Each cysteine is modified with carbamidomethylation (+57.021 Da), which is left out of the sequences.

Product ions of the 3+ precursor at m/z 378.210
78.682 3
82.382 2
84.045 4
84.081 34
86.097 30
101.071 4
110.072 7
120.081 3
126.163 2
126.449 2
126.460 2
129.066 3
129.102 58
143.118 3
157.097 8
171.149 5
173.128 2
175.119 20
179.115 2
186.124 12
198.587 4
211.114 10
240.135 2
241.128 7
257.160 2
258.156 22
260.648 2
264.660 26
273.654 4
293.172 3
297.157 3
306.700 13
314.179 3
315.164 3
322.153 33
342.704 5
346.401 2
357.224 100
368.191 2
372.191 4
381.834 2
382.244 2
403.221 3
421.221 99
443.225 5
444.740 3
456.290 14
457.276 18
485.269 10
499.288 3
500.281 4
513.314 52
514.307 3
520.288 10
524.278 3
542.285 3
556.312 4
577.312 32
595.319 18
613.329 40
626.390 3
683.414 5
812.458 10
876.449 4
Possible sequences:
1) AGKEGLGVVM[Oxidation]R (0.99)
Modifications: oxidation on M10
Monoisotopic mass: 1131.6070 Da
Share of listed intensity explained: 80%
Bonds covered: 8 of 10
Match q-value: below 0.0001
Protein's organism: Sordaria macrospora
Measured neutral mass: 1131.608 Da
Stretches of unproven order: A1-G2, E4-G5
Fragment matches:
78.682 3 none
82.382 2 none
84.045 4 E-H2O immonium
84.081 34 K-NH3 immonium
86.097 30 L/I immonium
101.071 4 a2
110.072 7 none
120.081 3 b3-H2O(2+)
126.163 2 none
126.449 2 none
126.460 2 none
129.066 3 b2
129.102 58 int(GV-CO)
143.118 3 none
157.097 8 int(GV)
171.149 5 none
173.128 2 none
175.119 20 y1
179.115 2 y3-CH4SO(2+)
186.124 12 int(GK)
198.587 4 none
211.114 10 y3(2+)
240.135 2 b3-NH3
241.128 7 none
257.160 2 b3
258.156 22 y2-CH4SO
260.648 2 y4(2+)
264.660 26 none
273.654 4 none
293.172 3 none
297.157 3 int(GKE-H2O)
306.700 13 none
314.179 3 none
315.164 3 int(GKE)
322.153 33 y2
342.704 5 none
346.401 2 none
357.224 100 y3-CH4SO
368.191 2 b4-H2O
372.191 4 none
381.834 2 none
382.244 2 none
403.221 3 none
421.221 99 y3
443.225 5 b5
444.740 3 none
456.290 14 y4-CH4SO
457.276 18 none
485.269 10 none
499.288 3 none
500.281 4 none
513.314 52 y5-CH4SO
514.307 3 none
520.288 10 y4
524.278 3 none
542.285 3 none
556.312 4 b6
577.312 32 y5
595.319 18 b7-H2O
613.329 40 b7
626.390 3 none
683.414 5 y7-CH4SO
812.458 10 y8-CH4SO
876.449 4 none

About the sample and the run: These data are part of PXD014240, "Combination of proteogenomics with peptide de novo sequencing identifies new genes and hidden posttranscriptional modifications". In terms of species, the sample is from Sordaria macrospora. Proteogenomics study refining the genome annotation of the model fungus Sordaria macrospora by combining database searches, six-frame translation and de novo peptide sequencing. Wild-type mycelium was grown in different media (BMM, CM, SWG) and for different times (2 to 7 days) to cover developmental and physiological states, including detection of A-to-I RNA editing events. Proteolytic enzyme: trypsin.